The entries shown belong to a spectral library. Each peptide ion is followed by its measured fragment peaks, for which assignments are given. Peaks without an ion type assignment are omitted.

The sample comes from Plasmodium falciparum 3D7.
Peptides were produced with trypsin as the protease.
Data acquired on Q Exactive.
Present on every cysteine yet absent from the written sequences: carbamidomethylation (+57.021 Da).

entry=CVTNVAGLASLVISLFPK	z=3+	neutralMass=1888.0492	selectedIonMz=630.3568
#MZ,Relative intensity,ion
129.103,9,y1-H2O
143.118,8,internal VA-CO
147.113,10,y1
171.113,8,internal VA
173.128,10,internal VT-CO
185.165,13,internal LV-CO
201.124,13,internal VT
213.160,7,internal LV
216.098,9,internal TN
226.155,14,y2-H2O
232.111,22,a2
244.166,100,y2
254.149,13,internal LAS-H2O
260.107,10,b2
272.161,5,internal LAS
282.182,9,internal SLV-H2O
296.196,11,internal ISL-H2O
300.192,9,internal SLV
314.208,5,internal ISL
315.167,8,internal VTN
348.191,4,internal SLF
361.156,4,b3
391.234,45,y3
413.278,5,internal SLVI
475.198,10,b4
504.316,8,y4
557.241,12,b5-NH3
574.265,36,b5
591.349,52,y5
628.278,5,b6-NH3
645.305,11,b6
684.318,3,b7-H2O
685.298,30,b7-NH3
702.323,87,b7
704.432,94,y6
798.379,13,b8-NH3
803.503,97,y7
815.408,80,b8
869.414,5,b9-NH3
886.448,27,b9
916.581,18,y8
955.473,49,b10-H2O
956.463,5,b10-NH3
973.480,8,b10
1003.621,36,y9
1068.556,24,b11-H2O
1074.653,17,y10
Assignment confidence: high

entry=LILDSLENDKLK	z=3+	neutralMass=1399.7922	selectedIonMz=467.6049
#MZ,Relative intensity,ion
129.103,11,y1-H2O
147.113,5,y1
173.128,6,internal SL-CO
199.180,100,a2
201.123,11,internal SL
227.176,12,b2
229.118,28,internal LD
260.199,5,y2
298.140,9,internal LDS-H2O
316.150,6,internal LDS
473.762,21,y8^2
587.819,23,y10^2
617.360,11,y5
746.403,15,y6
946.525,9,y8
1061.541,28,y9
Assignment confidence: high

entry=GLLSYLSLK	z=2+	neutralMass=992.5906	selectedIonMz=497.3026
#MZ,Relative intensity,ion
129.102,11,y1-H2O
130.086,5,y1-NH3
136.076,14,Imm-Y
143.118,79,a2
147.113,17,y1
171.113,29,b2
173.129,7,internal LS-CO
183.113,7,internal LS-H2O
199.181,3,internal LL-CO
201.124,21,internal LS
223.108,6,internal SY-CO
227.176,2,internal LL
242.186,2,y2-H2O
249.160,2,internal YL-CO
251.101,4,internal SY
260.197,13,y2
277.155,3,internal YL
284.198,6,b3
346.176,11,internal LSY-H2O
347.228,29,y3
364.186,13,internal LSY
412.249,3,y7^2
451.219,4,internal SYLS
460.311,14,y4
488.299,3,precursor-H2O^2
623.376,34,y5
710.407,100,y6
823.492,69,y7
Assignment confidence: high

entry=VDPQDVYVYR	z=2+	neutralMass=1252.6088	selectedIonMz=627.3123
#MZ,Relative intensity,ion
136.076,3,Imm-Y
175.119,10,y1
187.108,6,a2
198.124,2,internal PQ-CO
215.103,3,b2
226.118,17,internal PQ
321.155,2,y2-NH3
338.181,5,y2
341.146,11,internal DPQ
426.204,2,internal YVY
437.251,4,y3
440.215,3,b4
462.732,2,y7-H2O^2
600.317,21,y4
699.379,17,y5
814.406,53,y6
925.436,3,y7-NH3
942.476,20,y7
1022.491,20,y8-NH3
1039.514,100,y8
Assignment confidence: high

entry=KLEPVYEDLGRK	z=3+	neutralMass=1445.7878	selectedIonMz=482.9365
#MZ,Relative intensity,ion
129.102,77,y1-H2O
130.086,26,y1-NH3
136.076,100,Imm-Y
147.113,27,y1
169.134,22,internal PV-CO
197.128,10,internal PV
237.163,33,y4^2
265.117,6,internal YE-CO
293.111,7,internal YE
294.677,7,y5^2
350.192,11,y6-H2O^2
353.217,7,b3-H2O
360.233,41,y3
371.227,8,b3
440.731,17,y7^2
451.262,6,b4-NH3
468.285,7,b4
473.321,35,y4
477.255,19,precursor-NH3^3
538.789,31,y9^2
550.326,6,b5-NH3
567.351,42,b5
588.346,49,y5
594.790,10,y10-NH3^2
699.380,8,y6-H2O
717.392,55,y6
730.420,8,b6
880.445,35,y7
Assignment confidence: high